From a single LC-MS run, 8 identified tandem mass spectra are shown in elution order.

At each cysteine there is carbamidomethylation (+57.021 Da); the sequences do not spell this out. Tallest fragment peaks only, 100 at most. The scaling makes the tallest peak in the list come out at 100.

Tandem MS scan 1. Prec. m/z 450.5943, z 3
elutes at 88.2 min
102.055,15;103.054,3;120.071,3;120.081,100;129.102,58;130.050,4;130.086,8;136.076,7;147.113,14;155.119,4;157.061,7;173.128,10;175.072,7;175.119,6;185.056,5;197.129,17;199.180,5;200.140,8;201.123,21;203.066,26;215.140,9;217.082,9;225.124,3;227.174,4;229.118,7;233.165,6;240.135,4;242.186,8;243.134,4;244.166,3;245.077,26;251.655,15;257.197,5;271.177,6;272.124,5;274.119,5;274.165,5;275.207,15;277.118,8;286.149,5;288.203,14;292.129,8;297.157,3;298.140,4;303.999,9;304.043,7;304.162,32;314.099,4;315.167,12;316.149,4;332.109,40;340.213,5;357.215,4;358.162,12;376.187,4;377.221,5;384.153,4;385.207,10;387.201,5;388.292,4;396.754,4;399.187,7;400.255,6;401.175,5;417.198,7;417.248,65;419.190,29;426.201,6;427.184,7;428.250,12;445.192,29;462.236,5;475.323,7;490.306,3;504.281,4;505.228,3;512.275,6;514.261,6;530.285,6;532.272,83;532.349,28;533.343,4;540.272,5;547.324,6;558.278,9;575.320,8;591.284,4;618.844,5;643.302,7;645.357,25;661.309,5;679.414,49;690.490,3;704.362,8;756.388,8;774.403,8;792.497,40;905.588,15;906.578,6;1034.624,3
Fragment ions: [(147.11, "y1+"), (275.21, "y2+"), (388.29, "y3+"), (475.32, "y4+"), (532.35, "y5+"), (679.41, "y6+"), (340.21, "y6++"), (792.50, "y7+"), (396.75, "y7++"), (905.59, "y8+"), (1034.62, "y9+"), (618.84, "y11++"), (201.12, "b2+"), (316.15, "b3+"), (445.19, "b4+"), (558.28, "b5+"), (129.10, "y1-H2O+"), (130.09, "y1-NH3+"), (257.20, "y2-H2O+"), (298.14, "b3-H2O+"), (427.18, "b4-H2O+"), (540.27, "b5-H2O+"), (173.13, "a2+"), (417.20, "a4+"), (530.29, "a5+"), (274.12, "internal FGS-H2O"), (292.13, "internal FGS"), (314.10, "internal SDE-H2O"), (332.11, "internal SDE"), (358.16, "internal DEI"), (102.06, "imm. E"), (120.08, "imm. F")]
Suggested sequence: LSDEILFGSLKK
Match probability: 0.99
Measured neutral mass: 1348.761 Da
Looks chimeric with: AKDIFEIDERI/3 at m/z 450.24, with b2+ 200.14, y2+ 288.20, b3+ 315.17, y3+ 417.25, b4+ 428.25, y4+ 532.27, b5+ 575.32, y5+ 645.36, b6+ 704.36, y6+ 774.40

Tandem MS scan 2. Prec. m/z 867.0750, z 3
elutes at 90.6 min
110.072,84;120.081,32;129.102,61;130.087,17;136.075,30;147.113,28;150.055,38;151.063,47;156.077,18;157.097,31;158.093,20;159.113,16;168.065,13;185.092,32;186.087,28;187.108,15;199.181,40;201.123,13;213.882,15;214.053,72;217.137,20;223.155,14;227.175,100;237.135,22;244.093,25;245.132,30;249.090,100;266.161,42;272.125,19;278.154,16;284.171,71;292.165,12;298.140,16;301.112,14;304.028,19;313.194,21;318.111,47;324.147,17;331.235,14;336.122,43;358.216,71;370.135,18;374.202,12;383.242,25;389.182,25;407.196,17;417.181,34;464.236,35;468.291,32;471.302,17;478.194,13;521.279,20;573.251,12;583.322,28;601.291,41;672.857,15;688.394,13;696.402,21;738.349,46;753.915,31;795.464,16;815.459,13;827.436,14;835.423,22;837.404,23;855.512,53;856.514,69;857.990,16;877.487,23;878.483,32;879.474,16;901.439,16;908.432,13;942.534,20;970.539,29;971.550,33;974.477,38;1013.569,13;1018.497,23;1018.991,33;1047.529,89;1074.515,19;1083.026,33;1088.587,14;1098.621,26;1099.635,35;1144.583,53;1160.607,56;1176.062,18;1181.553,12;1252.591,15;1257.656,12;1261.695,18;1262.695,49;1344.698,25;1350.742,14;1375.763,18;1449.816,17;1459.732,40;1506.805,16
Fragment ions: [(147.11, "y1+"), (278.15, "y2+"), (464.24, "y3+"), (601.29, "y4+"), (738.35, "y5+"), (837.40, "y6+"), (974.48, "y7+"), (1144.58, "y9+"), (1257.66, "y10+"), (1344.70, "y11+"), (672.86, "y11++"), (1459.73, "y12+"), (901.44, "y15++"), (1018.50, "y17++"), (1083.03, "y18++"), (1176.06, "y20++"), (249.09, "b2+"), (336.12, "b3+"), (129.10, "y1-H2O+"), (130.09, "y1-NH3+"), (835.42, "y14-NH3++"), (1074.52, "y18-NH3++"), (185.09, "b2-CH4SO+"), (272.13, "b3-CH4SO+"), (318.11, "b3-H2O+"), (417.18, "b4-H2O+"), (478.19, "internal SFDQ"), (110.07, "imm. H"), (120.08, "imm. F"), (1018.99, "y17++ M+1")]
Suggested sequence: TM(+15.99)SVESFDQVDSIGLHVHHWMK
Match probability: 0.99
Measured neutral mass: 2598.203 Da
Looks chimeric with: ILMLYKDPIYVVHK/2 at m/z 866.50, with b2+ 227.18, y2+ 284.17, b3+ 358.22, y3+ 383.24, b4+ 471.30, y7+ 855.51, b7+ 877.49, y8+ 970.54, y10+ 1261.70

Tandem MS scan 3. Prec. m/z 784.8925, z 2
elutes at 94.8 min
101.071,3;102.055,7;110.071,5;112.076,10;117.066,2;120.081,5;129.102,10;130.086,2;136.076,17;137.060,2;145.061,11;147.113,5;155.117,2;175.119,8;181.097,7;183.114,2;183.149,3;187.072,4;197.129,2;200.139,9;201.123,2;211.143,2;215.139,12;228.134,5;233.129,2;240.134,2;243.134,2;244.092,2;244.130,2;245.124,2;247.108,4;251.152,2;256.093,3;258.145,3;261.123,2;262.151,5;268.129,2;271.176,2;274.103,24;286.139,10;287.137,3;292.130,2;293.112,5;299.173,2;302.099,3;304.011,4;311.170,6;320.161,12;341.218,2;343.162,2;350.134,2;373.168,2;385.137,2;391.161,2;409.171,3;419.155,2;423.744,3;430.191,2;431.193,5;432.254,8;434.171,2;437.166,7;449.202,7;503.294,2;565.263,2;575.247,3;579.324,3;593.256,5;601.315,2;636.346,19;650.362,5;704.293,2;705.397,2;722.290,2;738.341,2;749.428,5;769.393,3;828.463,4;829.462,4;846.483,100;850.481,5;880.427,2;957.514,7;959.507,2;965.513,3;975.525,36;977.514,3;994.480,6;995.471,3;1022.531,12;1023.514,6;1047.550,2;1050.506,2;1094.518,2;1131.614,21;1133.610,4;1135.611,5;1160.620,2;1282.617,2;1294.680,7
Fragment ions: [(175.12, "y1+"), (503.29, "y4+"), (650.36, "y5+"), (850.48, "y7+"), (965.51, "y8+"), (1022.53, "y9+"), (1135.61, "y10+"), (287.14, "b3+"), (434.17, "b4+"), (101.07, "imm. Q"), (120.08, "imm. F")]
Suggested sequence: SAQM(+15.99)LGDSIFQTVR
Match probability: 0.90
Measured neutral mass: 1567.770 Da

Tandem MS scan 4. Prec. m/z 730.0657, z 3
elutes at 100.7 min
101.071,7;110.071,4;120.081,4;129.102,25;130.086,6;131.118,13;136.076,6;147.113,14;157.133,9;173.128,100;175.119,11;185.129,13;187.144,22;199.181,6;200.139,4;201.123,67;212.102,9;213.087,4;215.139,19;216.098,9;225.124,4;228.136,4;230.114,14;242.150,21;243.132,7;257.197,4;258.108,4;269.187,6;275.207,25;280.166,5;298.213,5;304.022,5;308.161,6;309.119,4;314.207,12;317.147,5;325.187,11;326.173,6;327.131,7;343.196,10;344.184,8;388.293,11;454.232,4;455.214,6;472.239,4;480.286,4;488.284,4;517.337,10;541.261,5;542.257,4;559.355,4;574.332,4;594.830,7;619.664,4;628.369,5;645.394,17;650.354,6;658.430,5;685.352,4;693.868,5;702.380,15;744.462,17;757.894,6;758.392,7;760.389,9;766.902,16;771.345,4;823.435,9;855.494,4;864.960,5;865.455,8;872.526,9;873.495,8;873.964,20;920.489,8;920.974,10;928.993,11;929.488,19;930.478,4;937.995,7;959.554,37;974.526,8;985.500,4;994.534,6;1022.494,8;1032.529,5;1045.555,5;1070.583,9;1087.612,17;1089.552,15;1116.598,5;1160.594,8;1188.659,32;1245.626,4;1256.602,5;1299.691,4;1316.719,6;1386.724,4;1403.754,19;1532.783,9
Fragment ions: [(147.11, "y1+"), (275.21, "y2+"), (388.29, "y3+"), (517.34, "y4+"), (645.39, "y5+"), (744.46, "y6+"), (872.53, "y7+"), (959.55, "y8+"), (480.29, "y8++"), (1087.61, "y9+"), (1188.66, "y10+"), (594.83, "y10++"), (1316.72, "y11+"), (1403.75, "y12+"), (702.38, "y12++"), (1532.78, "y13+"), (766.90, "y13++"), (823.44, "y14++"), (873.96, "y15++"), (938.00, "y16++"), (994.53, "y17++"), (201.12, "b2+"), (314.21, "b3+"), (129.10, "y1-H2O+"), (130.09, "y1-NH3+"), (257.20, "y2-H2O+"), (628.37, "y5-NH3+"), (855.49, "y7-NH3+"), (1070.58, "y9-NH3+"), (1299.69, "y11-NH3+"), (650.35, "y11-NH3++"), (1386.72, "y12-NH3+"), (693.87, "y12-NH3++"), (757.89, "y13-H2O++"), (758.39, "y13-NH3++"), (864.96, "y15-H2O++"), (865.46, "y15-NH3++"), (928.99, "y16-H2O++"), (929.49, "y16-NH3++"), (173.13, "a2+"), (187.14, "internal TL-CO"), (200.14, "internal QV-CO"), (212.10, "internal QT-H2O"), (215.14, "internal TL"), (216.10, "internal SQ"), (228.14, "internal QV"), (230.11, "internal QT"), (242.15, "internal IQ"), (258.11, "internal QE"), (317.15, "internal SQT"), (325.19, "internal IQT-H2O"), (326.17, "internal TLE-H2O"), (343.20, "internal IQT"), (344.18, "internal TLE"), (472.24, "internal QTLE"), (101.07, "imm. Q")]
Suggested sequence: SLIQTLESQTQSQVQEIKK
Match probability: 0.99
Measured neutral mass: 2187.175 Da
Looks chimeric with: ALLAGGSDDVSAIIR/2 at m/z 729.40, with y1+ 175.12, b2+ 185.13, b3+ 298.21, y5+ 559.36, y6+ 658.43, b8+ 685.35, y10+ 1032.53, y11+ 1089.55, y12+ 1160.59

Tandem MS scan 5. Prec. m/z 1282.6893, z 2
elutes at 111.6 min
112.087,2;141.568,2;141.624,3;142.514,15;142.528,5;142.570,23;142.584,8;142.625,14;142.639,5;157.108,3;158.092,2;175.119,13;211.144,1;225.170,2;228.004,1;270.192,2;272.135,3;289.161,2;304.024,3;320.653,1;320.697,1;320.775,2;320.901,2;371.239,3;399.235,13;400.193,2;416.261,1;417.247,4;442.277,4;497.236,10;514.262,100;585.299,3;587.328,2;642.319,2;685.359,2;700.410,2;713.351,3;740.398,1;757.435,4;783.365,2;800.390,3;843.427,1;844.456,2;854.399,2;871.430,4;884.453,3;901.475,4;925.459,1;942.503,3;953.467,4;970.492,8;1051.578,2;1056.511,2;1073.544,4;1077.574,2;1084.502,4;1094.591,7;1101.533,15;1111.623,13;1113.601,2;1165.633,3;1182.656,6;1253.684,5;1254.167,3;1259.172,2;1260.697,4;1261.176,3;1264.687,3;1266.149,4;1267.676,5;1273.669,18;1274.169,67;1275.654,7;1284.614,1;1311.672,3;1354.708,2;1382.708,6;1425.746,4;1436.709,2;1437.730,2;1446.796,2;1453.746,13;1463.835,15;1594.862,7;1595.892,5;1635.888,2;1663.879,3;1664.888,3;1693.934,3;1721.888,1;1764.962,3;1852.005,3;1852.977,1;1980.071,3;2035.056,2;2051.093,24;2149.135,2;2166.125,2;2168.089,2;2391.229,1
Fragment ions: [(175.12, "y1+"), (289.16, "y2+"), (587.33, "y5+"), (700.41, "y6+"), (757.44, "y7+"), (844.46, "y8+"), (901.48, "y9+"), (1111.62, "y11+"), (1182.66, "y12+"), (1253.68, "y13+"), (1463.84, "y15+"), (1594.86, "y16+"), (1693.93, "y17+"), (1764.96, "y18+"), (1852.01, "y19+"), (1980.07, "y21+"), (2051.09, "y22+"), (2166.13, "y23+"), (270.19, "b2+"), (399.24, "b3+"), (514.26, "b4+"), (585.30, "b5+"), (642.32, "b6+"), (713.35, "b7+"), (800.39, "b8+"), (871.43, "b9+"), (970.49, "b10+"), (1101.53, "b11+"), (1311.67, "b13+"), (1382.71, "b14+"), (1453.75, "b15+"), (1663.88, "b17+"), (2035.06, "b22+"), (157.11, "y1-H2O+"), (158.09, "y1-NH3+"), (272.14, "y2-NH3+"), (400.19, "y3-NH3+"), (740.40, "y7-NH3+"), (884.45, "y9-NH3+"), (1094.59, "y11-NH3+"), (1165.63, "y12-NH3+"), (1446.80, "y15-NH3+"), (2391.23, "y25-NH3+"), (497.24, "b4-NH3+"), (783.37, "b8-NH3+"), (854.40, "b9-NH3+"), (953.47, "b10-NH3+"), (1084.50, "b11-NH3+"), (1436.71, "b15-NH3+"), (371.24, "a3+"), (685.36, "a7+"), (843.43, "a9+"), (942.50, "a10+"), (1073.54, "a11+"), (1354.71, "a14+"), (1425.75, "a15+"), (1635.89, "a17+"), (1273.67, "parent-H2O++"), (1274.17, "parent-NH3++"), (211.14, "internal PL"), (112.09, "imm. R-NH3"), (1664.89, "b17+ M+1")]
Suggested sequence: RLEDAGASAVMPLAAPIGSGLGIQNR
Match probability: 0.99
Measured neutral mass: 2563.364 Da

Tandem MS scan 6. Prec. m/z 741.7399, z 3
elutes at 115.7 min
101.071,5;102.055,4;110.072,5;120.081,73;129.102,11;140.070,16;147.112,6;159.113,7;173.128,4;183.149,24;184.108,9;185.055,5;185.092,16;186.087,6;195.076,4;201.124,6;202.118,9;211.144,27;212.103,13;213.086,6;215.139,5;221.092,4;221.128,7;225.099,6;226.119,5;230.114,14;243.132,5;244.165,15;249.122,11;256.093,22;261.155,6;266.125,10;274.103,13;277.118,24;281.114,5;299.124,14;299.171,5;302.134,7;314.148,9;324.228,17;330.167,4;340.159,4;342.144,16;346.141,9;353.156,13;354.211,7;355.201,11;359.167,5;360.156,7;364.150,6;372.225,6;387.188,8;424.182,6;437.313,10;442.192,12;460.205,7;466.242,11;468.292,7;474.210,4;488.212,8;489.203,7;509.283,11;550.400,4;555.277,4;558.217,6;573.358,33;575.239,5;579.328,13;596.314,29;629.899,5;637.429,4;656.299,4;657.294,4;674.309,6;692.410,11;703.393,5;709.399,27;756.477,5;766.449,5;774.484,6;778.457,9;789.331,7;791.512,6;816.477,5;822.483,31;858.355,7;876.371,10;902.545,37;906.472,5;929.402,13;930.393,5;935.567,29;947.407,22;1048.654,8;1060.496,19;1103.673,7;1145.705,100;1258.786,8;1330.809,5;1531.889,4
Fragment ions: [(147.11, "y1+"), (244.17, "y2+"), (372.23, "y3+"), (509.28, "y4+"), (596.31, "y5+"), (709.40, "y6+"), (355.20, "y6++"), (822.48, "y7+"), (935.57, "y8+"), (468.29, "y8++"), (1048.65, "y9+"), (1145.71, "y10+"), (573.36, "y10++"), (1258.79, "y11+"), (629.90, "y11++"), (1531.89, "y14+"), (766.45, "y14++"), (230.11, "b2+"), (129.10, "y1-H2O+"), (354.21, "y3-H2O+"), (212.10, "b2-H2O+"), (213.09, "b2-NH3+"), (360.16, "b3-NH3+"), (488.21, "b4-H2O+"), (489.20, "b4-NH3+"), (674.31, "b6-H2O+"), (876.37, "b8-H2O+"), (947.41, "b9-H2O+"), (1060.50, "b10-H2O+"), (101.07, "a1+"), (202.12, "a2+"), (173.13, "internal LS-CO"), (183.15, "internal LP-CO"), (201.12, "internal LS"), (211.14, "internal LP"), (221.13, "internal TF-CO"), (225.10, "internal SH"), (226.12, "internal QP"), (249.12, "internal TF"), (256.09, "internal DSA-H2O"), (266.13, "internal HQ"), (274.10, "internal DSA"), (277.12, "internal FE"), (302.13, "internal SVD"), (324.23, "internal LPI"), (346.14, "internal FES-H2O"), (353.16, "internal SHQ"), (364.15, "internal FES"), (387.19, "internal DSAL"), (437.31, "internal LPII"), (466.24, "internal LSHQ"), (550.40, "internal PIILL"), (637.43, "internal PIILLS"), (102.06, "imm. E"), (110.07, "imm. H"), (120.08, "imm. F")]
Suggested sequence: QTFESVDSALPIILLSHQPK
Match probability: 0.99
Measured neutral mass: 2222.198 Da

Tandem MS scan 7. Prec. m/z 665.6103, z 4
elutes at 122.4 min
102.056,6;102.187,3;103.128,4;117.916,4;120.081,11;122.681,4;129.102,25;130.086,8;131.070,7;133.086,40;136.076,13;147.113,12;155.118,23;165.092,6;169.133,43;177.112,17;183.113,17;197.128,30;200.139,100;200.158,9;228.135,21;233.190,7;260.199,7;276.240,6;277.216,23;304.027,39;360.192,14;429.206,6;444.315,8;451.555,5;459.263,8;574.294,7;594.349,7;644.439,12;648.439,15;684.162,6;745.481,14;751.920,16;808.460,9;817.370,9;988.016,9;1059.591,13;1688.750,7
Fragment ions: [(147.11, "y1+"), (260.20, "y2+"), (444.32, "y4+"), (644.44, "y6+"), (745.48, "y7+"), (1059.59, "y10+"), (594.35, "y11++"), (751.92, "y14++"), (808.46, "y15++"), (228.14, "b2+"), (129.10, "y1-H2O+"), (130.09, "y1-NH3+"), (200.14, "a2+"), (360.19, "internal PVY"), (102.06, "imm. E"), (136.08, "imm. Y")]
Suggested sequence: NIPVYVDNELDSIKNEATSLLAIK
Match probability: 0.90
Measured neutral mass: 2658.412 Da

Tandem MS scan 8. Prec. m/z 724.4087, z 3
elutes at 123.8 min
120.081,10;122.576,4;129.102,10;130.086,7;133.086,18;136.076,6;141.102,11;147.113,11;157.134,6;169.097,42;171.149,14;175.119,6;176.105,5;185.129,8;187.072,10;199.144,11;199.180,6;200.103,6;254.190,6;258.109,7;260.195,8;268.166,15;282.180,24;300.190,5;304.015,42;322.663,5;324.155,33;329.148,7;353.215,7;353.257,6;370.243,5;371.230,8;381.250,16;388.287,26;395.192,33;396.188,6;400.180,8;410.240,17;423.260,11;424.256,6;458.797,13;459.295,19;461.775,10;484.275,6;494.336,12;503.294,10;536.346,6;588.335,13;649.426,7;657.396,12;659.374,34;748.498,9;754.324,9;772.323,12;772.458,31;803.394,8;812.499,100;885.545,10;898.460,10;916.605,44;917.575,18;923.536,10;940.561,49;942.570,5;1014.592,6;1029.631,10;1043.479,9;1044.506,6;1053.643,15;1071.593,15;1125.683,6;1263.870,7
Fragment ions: [(147.11, "y1+"), (260.20, "y2+"), (459.30, "y4+"), (588.34, "y5+"), (659.37, "y6+"), (772.46, "y7+"), (885.55, "y8+"), (1014.59, "y9+"), (1071.59, "y10+"), (803.39, "b9+"), (129.10, "y1-H2O+"), (130.09, "y1-NH3+"), (370.24, "y3-H2O+"), (371.23, "y3-NH3+"), (120.08, "imm. F")]
Suggested sequence: FTGVGGQGVLLAGEILAEAQIK
Match probability: 0.90
Measured neutral mass: 2170.204 Da

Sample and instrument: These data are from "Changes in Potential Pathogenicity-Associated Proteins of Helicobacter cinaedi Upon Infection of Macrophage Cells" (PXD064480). The material is from Helicobacter cinaedi CCUG 18818 = ATCC BAA-847. The digestion used trypsin. The peptides were measured on Q Exactive HF.